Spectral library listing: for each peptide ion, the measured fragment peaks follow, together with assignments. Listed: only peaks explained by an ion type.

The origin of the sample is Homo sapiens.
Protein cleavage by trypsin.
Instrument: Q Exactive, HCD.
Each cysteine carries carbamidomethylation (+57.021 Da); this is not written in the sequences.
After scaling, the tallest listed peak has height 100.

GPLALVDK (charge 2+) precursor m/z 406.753
BEGIN PEAKS
	70.066 (71.1) immonium P
	72.082 (32.0) immonium V
	84.082 (23.7) immonium K-NH3
	86.098 (100.0) immonium L/I
	88.040 (4.0) immonium D
	127.088 (36.0) a2
	129.104 (32.7) y1-H2O
	130.088 (13.9) y1-NH3
	147.115 (31.0) y1
	155.084 (34.4) b2
	262.144 (13.2) y2
	298.217 (4.4) int(LAL)
	361.214 (7.1) y3
	378.243 (6.7) y7(2+)
	474.301 (6.7) y4
	545.338 (18.1) y5
	658.425 (11.6) y6
END PEAKS
How sure: firm, 99%

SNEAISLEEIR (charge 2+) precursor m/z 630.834
BEGIN PEAKS
	102.056 (18.2) immonium E
	175.121 (55.9) y1
	185.059 (15.6) b2-NH3
	202.085 (51.6) b2
	314.105 (16.4) b3-NH3
	331.130 (28.1) b3
	385.139 (34.1) b4-NH3
	402.172 (23.5) b4
	746.413 (100.0) y6
	859.502 (58.1) y7
	930.533 (41.8) y8
END PEAKS
How sure: firm, 99%

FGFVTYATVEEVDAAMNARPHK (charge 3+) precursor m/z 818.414
BEGIN PEAKS
	205.099 (31.1) b2
	330.172 (15.9) int(TVE)
	352.170 (70.9) b3
	381.231 (15.8) y3
	783.897 (15.0) y14(2+)
	834.417 (44.0) y15(2+)
	853.458 (22.0) y7
	869.950 (44.1) y16(2+)
	924.474 (30.6) y8
	942.962 (15.0) y17-NH3(2+)
	951.479 (60.8) y17(2+)
	993.500 (22.2) y18-NH3(2+)
	995.530 (43.5) y9
	1001.997 (100.0) y18(2+)
	1051.528 (32.5) y19(2+)
	1110.562 (57.0) y10
	1209.627 (26.5) y11
	1338.657 (27.6) y12
	1467.703 (33.1) y13
END PEAKS
How sure: firm, 99%